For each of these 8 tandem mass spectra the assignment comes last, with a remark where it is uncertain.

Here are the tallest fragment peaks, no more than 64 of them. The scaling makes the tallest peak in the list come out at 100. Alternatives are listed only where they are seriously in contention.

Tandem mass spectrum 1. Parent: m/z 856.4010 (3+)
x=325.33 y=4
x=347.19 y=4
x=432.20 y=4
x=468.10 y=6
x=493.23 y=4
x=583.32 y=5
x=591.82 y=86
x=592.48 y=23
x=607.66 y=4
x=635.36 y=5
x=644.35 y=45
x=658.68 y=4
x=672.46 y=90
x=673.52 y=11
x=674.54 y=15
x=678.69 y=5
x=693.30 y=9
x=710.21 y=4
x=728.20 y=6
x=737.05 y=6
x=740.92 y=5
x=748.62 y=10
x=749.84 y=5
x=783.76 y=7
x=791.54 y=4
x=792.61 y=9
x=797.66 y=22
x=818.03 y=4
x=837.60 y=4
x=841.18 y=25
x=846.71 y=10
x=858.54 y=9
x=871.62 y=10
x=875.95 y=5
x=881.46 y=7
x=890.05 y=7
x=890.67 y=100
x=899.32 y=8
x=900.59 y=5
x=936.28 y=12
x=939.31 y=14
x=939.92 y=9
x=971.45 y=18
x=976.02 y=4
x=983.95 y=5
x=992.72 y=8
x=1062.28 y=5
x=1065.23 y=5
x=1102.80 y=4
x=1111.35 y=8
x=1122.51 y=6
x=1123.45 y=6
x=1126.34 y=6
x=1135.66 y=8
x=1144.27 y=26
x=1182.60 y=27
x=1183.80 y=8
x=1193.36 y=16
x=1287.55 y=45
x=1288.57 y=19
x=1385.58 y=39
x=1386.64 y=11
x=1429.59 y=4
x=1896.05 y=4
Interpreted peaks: none
Rank 1: no confident match

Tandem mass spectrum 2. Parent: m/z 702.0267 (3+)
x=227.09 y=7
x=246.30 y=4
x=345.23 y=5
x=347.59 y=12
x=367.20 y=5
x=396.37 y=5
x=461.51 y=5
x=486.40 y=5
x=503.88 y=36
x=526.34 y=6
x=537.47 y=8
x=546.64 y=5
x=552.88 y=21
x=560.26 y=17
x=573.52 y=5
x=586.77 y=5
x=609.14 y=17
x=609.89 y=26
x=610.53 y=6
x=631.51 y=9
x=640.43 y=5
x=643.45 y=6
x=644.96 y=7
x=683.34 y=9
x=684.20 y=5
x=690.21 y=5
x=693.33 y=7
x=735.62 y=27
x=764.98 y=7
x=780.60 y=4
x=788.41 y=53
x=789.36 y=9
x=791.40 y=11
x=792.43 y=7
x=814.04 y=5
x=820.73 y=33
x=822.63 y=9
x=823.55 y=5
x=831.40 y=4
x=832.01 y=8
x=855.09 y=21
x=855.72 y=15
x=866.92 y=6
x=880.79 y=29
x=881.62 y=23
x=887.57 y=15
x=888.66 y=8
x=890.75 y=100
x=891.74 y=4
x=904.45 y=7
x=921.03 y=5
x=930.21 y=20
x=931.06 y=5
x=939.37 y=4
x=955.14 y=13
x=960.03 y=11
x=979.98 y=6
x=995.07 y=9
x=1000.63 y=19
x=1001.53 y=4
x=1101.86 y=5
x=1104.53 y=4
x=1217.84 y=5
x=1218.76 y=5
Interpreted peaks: none
Rank 1: no peptide assigned

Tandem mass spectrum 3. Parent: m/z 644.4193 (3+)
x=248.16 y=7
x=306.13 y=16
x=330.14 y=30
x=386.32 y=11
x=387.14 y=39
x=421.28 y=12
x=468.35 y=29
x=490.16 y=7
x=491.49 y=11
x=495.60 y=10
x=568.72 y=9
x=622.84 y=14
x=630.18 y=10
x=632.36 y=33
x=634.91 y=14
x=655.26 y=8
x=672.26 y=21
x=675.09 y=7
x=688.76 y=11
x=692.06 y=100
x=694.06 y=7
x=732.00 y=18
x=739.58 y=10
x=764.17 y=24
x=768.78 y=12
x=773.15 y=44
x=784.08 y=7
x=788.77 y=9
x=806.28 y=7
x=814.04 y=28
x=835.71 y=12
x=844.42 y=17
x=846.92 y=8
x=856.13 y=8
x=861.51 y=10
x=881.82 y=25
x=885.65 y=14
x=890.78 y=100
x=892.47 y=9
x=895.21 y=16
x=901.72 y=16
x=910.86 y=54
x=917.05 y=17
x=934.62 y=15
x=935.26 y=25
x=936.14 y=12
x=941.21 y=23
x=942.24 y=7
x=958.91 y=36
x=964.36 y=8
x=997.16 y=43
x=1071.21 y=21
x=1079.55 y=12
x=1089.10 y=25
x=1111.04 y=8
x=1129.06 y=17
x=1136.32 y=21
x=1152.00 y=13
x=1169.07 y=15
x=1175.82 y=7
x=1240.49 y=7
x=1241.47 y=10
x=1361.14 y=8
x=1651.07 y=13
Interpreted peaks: none
Rank 1: none found

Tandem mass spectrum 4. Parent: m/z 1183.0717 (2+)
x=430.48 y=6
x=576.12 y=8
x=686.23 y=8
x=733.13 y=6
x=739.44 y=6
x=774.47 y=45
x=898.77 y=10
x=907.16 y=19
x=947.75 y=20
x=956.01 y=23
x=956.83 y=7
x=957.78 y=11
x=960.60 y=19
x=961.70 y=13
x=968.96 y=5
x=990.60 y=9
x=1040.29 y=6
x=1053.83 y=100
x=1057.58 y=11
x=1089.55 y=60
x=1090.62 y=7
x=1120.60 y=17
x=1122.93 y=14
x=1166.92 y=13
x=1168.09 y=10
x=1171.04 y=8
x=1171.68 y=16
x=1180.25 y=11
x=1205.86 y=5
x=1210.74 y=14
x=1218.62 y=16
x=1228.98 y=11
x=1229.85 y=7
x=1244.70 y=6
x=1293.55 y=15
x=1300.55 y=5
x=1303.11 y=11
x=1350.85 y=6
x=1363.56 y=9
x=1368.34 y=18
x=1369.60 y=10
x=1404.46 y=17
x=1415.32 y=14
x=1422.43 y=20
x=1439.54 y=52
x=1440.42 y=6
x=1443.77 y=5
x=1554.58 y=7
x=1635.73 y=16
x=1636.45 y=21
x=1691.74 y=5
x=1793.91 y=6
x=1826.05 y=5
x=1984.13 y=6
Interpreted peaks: none
Rank 1: not identified

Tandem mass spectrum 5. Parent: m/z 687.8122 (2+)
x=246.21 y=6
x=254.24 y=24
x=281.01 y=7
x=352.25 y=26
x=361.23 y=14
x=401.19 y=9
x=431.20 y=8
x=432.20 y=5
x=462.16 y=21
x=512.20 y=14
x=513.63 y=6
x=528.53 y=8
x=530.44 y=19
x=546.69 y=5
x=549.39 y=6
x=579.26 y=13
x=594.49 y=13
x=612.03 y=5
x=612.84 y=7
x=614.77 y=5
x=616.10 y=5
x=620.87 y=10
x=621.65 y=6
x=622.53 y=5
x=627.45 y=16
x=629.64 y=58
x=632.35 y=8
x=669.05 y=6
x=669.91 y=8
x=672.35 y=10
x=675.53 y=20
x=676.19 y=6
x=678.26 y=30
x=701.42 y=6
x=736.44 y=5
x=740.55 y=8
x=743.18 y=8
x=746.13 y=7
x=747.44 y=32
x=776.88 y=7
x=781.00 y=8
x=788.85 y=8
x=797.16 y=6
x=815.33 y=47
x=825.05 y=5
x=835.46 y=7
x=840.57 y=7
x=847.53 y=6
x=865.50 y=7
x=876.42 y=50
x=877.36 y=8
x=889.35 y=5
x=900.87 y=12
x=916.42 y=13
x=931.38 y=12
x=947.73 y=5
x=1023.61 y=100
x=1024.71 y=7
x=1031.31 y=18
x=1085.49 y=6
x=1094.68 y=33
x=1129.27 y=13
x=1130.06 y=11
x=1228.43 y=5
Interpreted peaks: none
Rank 1: no confident match

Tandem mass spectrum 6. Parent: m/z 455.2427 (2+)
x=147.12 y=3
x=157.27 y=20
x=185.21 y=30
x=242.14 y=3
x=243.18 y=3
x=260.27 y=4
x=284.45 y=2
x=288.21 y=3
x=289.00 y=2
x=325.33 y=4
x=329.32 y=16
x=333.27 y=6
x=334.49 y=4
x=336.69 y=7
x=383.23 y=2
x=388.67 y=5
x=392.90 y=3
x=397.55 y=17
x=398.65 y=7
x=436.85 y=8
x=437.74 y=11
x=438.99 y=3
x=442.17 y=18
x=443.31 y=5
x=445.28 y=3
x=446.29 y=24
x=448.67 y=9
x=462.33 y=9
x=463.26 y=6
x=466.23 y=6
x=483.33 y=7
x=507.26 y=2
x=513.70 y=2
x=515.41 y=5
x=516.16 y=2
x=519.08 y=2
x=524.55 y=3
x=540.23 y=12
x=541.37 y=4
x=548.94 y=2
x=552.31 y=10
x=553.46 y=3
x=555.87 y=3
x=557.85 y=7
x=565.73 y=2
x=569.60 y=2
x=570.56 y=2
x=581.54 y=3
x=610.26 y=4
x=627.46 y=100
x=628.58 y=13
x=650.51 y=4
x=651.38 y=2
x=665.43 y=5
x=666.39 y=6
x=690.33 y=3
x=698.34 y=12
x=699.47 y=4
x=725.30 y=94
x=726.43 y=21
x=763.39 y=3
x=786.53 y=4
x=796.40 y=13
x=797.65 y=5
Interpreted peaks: 147.12 y1, 157.27 a2, 185.21 b2, 243.18 y2-NH3, 260.27 y2, 329.32 y3-H3PO4, 442.17 y4-H3PO4, 443.31 y4-H3PO4 M+1, 446.29 parent-H2O(2+), 466.23 b5-NH3, 483.33 b5, 540.23 y4, 541.37 y4 M+1, 552.31 b6-H3PO4, 553.46 b6-H3PO4 M+1, 627.46 y6-H3PO4, 628.58 y6-H3PO4 M+1, 665.43 b7-H3PO4, 698.34 y7-H3PO4, 699.47 y7-H3PO4 M+1, 725.30 y6, 726.43 y6 M+1, 763.39 b7, 796.40 y7
Rank 1: LAGQLS[Phospho]IK
Certainty: 95%

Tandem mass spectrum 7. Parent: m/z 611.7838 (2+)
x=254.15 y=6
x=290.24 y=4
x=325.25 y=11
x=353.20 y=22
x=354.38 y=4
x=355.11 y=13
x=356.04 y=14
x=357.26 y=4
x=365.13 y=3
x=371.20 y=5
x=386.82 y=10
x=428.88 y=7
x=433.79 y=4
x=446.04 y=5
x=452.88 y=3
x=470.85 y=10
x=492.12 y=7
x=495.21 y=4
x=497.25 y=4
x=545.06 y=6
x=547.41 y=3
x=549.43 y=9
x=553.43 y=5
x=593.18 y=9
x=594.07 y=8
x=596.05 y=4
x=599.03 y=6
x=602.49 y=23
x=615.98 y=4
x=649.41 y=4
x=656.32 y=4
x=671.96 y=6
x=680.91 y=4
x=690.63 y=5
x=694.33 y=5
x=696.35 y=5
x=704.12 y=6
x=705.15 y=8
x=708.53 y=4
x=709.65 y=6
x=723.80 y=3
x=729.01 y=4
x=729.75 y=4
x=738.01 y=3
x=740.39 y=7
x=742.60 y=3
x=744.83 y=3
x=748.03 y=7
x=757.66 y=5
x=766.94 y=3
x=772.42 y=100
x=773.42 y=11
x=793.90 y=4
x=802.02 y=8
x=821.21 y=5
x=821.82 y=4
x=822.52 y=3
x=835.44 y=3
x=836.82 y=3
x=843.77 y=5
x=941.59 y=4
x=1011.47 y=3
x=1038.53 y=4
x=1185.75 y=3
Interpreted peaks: 254.15 b3-H3PO4, 290.24 y2, 353.20 b4-H3PO4, 354.38 b4-H3PO4 M+1, 386.82 y6(2+), 470.85 y8-H3PO4(2+), 547.41 y4, 602.49 parent-H2O(2+), 649.41 b7-H3PO4, 772.42 y6, 773.42 y6 M+1, 835.44 b8-H3PO4, 1011.47 y9-H3PO4, 1038.53 y8
Rank 1: LAS[Phospho]VPQAWDR
Certainty: 98%

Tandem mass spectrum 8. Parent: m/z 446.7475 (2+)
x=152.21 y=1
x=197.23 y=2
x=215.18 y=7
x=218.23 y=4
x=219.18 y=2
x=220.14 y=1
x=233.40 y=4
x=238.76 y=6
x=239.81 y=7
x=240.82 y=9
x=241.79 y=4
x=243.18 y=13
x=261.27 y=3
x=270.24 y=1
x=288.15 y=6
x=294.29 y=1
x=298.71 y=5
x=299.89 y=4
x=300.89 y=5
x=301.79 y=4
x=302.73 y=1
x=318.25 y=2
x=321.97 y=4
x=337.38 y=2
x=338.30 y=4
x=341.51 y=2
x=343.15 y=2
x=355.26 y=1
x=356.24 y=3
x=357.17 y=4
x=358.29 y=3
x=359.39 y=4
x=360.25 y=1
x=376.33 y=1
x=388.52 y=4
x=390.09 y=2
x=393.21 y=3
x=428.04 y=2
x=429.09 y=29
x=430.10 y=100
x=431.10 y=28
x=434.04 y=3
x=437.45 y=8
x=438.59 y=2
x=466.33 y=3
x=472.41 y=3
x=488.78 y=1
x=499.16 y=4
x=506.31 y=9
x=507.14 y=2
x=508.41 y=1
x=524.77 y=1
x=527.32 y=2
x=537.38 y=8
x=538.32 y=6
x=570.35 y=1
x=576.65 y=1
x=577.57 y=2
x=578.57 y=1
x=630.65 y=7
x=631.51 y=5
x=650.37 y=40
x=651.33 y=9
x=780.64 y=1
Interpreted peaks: 215.18 a2, 243.18 b2, 356.24 b3, 437.45 parent-H2O(2+), 466.33 y3, 537.38 y4 or b5-H2O, 650.37 y5, 651.33 y5 M+1
Rank 1: LELAQYR
Certainty: 75%

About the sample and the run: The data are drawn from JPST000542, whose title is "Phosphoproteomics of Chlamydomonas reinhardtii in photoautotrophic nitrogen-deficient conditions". Proteins were subjected to digestion with trypsin. Analysis was carried out on LTQ Orbitrap. Low-resolution MS/MS; allow 0.5 m/z on fragment masses.